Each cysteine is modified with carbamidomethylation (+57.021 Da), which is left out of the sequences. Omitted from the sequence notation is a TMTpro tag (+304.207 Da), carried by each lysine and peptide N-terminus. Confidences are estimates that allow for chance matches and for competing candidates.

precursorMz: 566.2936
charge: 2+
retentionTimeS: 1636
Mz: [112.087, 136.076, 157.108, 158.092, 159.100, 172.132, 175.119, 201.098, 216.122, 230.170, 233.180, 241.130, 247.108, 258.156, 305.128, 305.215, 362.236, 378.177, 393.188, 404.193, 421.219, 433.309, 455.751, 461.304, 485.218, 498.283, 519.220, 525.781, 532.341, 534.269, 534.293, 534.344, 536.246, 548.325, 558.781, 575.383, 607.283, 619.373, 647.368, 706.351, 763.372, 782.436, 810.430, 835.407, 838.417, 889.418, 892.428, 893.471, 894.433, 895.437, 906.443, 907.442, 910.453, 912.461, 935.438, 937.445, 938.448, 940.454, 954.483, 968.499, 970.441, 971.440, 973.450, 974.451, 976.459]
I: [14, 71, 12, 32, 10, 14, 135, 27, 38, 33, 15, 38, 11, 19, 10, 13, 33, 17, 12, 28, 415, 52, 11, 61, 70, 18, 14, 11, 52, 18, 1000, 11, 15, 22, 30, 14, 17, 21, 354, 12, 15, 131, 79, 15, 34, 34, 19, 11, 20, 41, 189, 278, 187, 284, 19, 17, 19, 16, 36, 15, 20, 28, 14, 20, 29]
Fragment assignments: 112.087 -> imm R-NH3 | 136.076 -> imm Y | 157.108 -> y1-H2O+ | 158.092 -> y1-NH3+ | 175.119 -> y1+ | 258.156 -> y2-CH4SO+ | 305.128 -> y2-NH3+ | 305.215 -> tag ion | 362.236 -> b1+ | 421.219 -> y3-CH4SO+ | 433.309 -> a2+ | 461.304 -> b2+ | 485.218 -> y3+ | 532.341 -> b3+ | 534.293 -> prec-CH4SO++ | 536.246 -> y4-CH4SO+ | 607.283 -> y5-CH4SO+ | 619.373 -> a4+ | 647.368 -> b4+ | 706.351 -> y6-CH4SO+ | 782.436 -> a5+ | 810.430 -> b5+ | 893.471 -> b6-CH4SO+
Top hit: GVADYM[Oxidation]R 99%
Share of listed intensity explained: 60%; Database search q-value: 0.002; Measured neutral mass: 1130.573 Da

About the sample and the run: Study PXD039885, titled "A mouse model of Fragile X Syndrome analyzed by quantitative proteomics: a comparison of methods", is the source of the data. Organism: Mus musculus. Sample conditions: material: cerebellum; tmt mix: wild type and Fmr1 knockout. The enzyme used for digestion was trypsin. Spectra were acquired by HCD fragmentation; the instrument was Orbitrap Eclipse.